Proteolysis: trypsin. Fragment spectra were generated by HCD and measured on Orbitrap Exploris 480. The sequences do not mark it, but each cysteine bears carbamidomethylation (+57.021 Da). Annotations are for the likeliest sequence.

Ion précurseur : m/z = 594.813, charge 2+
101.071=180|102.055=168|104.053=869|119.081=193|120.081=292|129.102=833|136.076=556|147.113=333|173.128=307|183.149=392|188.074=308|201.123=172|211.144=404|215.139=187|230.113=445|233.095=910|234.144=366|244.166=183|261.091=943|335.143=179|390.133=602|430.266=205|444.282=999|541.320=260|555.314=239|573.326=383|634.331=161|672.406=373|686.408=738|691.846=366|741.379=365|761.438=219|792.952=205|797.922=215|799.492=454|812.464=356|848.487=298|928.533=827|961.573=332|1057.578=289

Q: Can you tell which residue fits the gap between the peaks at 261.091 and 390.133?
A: Peak-to-peak difference 129.042; matches glutamate (E), residue mass 129.043.

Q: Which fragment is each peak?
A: {"147.113": "y1", "234.144": "y2", "444.282": "y4", "573.326": "y5", "686.408": "y6", "799.492": "y7", "928.533": "y8", "1057.578": "y9", "261.091": "b2", "390.133": "b3", "129.102": "y1-H2O", "555.314": "y5-H2O", "233.095": "a2", "173.128": "int. IS-CO", "183.149": "int. PI-CO", "201.123": "int. IS", "211.144": "int. PI", "102.055": "immonium E", "104.053": "immonium M"}

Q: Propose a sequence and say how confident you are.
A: MEEIIEPISK [99%]

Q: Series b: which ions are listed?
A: b2 and b3.

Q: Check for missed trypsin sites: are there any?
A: None were missed.